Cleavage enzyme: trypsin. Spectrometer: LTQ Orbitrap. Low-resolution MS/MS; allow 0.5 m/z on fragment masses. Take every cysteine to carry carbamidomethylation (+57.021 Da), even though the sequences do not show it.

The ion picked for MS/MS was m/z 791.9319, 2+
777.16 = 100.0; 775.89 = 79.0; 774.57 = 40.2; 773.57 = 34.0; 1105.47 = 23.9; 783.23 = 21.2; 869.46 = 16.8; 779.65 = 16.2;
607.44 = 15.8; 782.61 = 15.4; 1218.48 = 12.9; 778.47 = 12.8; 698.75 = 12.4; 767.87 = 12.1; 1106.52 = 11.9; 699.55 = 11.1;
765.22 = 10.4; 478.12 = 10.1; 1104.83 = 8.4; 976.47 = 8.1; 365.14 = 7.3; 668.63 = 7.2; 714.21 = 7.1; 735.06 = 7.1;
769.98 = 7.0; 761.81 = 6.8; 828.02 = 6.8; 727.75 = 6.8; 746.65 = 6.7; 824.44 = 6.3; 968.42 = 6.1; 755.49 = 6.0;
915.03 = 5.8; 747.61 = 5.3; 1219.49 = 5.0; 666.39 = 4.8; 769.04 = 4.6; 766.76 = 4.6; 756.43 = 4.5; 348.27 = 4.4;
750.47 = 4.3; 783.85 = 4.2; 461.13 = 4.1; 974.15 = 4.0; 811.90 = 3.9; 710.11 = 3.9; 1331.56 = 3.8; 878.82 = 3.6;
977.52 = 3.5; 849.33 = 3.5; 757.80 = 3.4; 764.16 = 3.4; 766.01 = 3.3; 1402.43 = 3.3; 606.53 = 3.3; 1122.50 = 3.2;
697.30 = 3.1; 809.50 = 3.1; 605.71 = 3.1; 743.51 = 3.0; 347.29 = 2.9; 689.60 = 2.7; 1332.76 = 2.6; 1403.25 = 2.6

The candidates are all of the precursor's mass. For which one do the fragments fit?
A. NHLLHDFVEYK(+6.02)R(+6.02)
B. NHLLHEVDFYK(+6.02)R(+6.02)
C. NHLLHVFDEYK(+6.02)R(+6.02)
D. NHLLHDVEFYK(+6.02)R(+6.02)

NHLLHVFDEYK(+6.02)R(+6.02), choice C.

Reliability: confident
Fragment assignments: 607.44: y4; 869.46: y6 +FD; 968.42: y7 +V; 1218.48: y9 +LH; 1331.56: y10 +L; 666.39: y10^2+; 735.06: y11^2+ +H; 365.14: b3 +NHL; 714.21: b6 +LHV; 976.47: b8 +FD; 347.29: b3-18; 348.27: b3-17; 697.30: b6-17; 478.12: b4 or y3; 1105.47: y8 or b9; 782.61: precursor-18^2+; 977.52: b8 M+1; 1219.49: y9 M+1